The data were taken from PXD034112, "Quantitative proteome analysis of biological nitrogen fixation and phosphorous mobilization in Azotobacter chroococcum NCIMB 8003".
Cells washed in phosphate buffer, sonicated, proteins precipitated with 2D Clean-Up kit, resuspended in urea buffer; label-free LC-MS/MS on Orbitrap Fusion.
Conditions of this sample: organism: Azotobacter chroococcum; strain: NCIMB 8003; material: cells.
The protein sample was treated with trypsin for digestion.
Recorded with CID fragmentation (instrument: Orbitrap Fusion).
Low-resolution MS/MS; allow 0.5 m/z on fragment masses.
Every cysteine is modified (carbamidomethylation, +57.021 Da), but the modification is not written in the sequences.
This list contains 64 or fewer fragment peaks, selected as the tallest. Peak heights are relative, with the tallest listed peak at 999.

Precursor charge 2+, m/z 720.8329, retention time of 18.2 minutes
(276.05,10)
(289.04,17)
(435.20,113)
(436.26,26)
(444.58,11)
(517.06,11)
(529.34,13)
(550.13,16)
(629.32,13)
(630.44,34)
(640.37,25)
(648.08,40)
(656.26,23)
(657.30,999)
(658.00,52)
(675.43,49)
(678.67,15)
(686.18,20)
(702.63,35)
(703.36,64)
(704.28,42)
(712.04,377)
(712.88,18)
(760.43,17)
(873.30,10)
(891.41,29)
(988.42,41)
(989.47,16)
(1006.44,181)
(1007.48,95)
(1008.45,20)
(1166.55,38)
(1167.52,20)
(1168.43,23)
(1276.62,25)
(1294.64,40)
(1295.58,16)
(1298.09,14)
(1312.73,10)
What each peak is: y3 +CKK (435.20), y11 2+ (656.26), b6 (629.32), b8 +MM (891.41), b9 +D (1006.44), b10 +C (1166.55), b9-H2O (988.42), b11-H2O (1276.62), prec-H2O 2+ (712.04), y3 iso1 (436.26), b9 iso1 (1007.48), b10 iso1 (1167.52)
Best candidate: ERTGQGMMDCKK
Match probability: 0.99
Modified residues: only the fixed ones | Theoretical neutral mass: 1439.6319 Da | Bond coverage: 5 of 11 | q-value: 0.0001 | Measured neutral mass: 1439.651 Da